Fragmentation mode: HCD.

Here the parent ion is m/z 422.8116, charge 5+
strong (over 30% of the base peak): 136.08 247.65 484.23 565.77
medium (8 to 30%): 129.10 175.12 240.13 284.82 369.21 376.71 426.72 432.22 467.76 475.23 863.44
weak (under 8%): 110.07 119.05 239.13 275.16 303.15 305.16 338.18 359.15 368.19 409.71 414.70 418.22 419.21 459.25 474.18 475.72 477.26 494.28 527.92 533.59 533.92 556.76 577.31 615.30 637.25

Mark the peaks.
y1 +R = 175.12, y3 +YR = 494.28, y3²⁺ = 247.65, y4²⁺ +D = 305.16, y5²⁺ +K = 369.21, y6²⁺ +D = 426.72, y6³⁺ = 284.82, y7²⁺ +D = 484.23, y8²⁺ +Y = 565.77, y9²⁺ +V = 615.30, y3-NH3 = 477.26, y3-NH3²⁺ = 239.13, y7-H2O²⁺ = 475.23, y7-NH3²⁺ = 475.72, y8-H2O²⁺ = 556.76, b2-H2O = 240.13, b5-H2O = 577.31, b7-H2O²⁺ = 368.19, b8-H2O = 863.44, b8-H2O²⁺ = 432.22, precursor-H2O⁵⁺ = 419.21, int. VTH = 338.18, int. DDK = 359.15, int. DDKD = 474.18, immonium H = 110.07, immonium Y = 136.08

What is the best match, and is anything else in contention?
* EKVTHTGQVYDDKDYRR (99%)

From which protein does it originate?
NADH dehydrogenase [ubiquinone] iron-sulfur protein 6, mitochondrial (NDUFS6, O75380), residues 37 to 53.

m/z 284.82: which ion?
The ion y6³⁺ accounts for m/z 284.82: the last 6 residues (DKDYRR), charge 3+.